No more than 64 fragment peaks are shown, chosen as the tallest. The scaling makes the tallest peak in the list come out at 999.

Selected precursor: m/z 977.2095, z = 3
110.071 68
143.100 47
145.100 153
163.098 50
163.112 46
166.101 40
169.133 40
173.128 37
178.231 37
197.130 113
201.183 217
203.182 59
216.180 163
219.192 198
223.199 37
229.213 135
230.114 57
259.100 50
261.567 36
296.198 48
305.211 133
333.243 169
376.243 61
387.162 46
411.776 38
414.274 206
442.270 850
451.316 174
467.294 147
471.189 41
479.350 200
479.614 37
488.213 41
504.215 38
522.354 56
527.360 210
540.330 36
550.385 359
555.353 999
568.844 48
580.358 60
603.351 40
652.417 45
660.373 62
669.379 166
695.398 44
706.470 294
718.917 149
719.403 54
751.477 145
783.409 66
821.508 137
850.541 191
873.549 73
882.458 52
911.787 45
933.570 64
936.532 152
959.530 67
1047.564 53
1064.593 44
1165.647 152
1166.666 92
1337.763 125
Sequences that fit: unidentified
Observed mass: 2928.607 Da

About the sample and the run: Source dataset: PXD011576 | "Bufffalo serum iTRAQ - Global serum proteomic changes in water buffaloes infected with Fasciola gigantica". Organism of origin: Bos taurus. Sample details: material: serum; extract: abundant protein depletion (ProteoMiner), tryptic peptides. The proteins were cleaved with trypsin. Tandem mass spectra were obtained on LTQ Orbitrap by means of HCD fragmentation.